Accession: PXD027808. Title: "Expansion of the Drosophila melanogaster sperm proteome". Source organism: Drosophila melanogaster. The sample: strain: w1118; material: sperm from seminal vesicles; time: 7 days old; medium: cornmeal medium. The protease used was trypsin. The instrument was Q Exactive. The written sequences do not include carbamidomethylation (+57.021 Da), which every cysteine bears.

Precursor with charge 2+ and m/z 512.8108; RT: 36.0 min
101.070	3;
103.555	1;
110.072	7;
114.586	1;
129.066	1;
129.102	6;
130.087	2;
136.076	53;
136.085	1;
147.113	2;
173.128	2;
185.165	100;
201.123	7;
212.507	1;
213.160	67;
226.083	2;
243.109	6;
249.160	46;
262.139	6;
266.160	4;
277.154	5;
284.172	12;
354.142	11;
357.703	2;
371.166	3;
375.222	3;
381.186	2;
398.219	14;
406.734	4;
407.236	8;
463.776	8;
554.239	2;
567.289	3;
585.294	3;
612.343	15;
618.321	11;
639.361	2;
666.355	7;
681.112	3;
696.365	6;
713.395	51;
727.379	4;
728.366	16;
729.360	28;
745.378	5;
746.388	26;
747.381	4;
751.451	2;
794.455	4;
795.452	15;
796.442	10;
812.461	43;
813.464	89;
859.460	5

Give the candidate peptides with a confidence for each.
VIVTTLNHK (0.99)

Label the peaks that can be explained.
110.072 imm H
129.102 y1-H2O
130.087 y1-NH3
147.113 y1
173.128 internal VT-CO
185.165 a2
201.123 internal VT
213.160 b2
266.160 y2-H2O
284.172 y2
381.186 y3-NH3
398.219 y3
406.734 y7++
612.343 y5
696.365 y6-NH3
713.395 y6
794.455 y7-H2O
812.461 y7

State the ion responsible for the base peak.
m/z 185.165 is assigned as a2, that is, the first 2 residues (VI), charge 1+, minus CO.

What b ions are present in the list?
b2.

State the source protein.
Male fertility factor kl3 (kl-3, A8Y5B7), residues 3586 to 3594.

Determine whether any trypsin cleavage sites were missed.
No missed cleavages.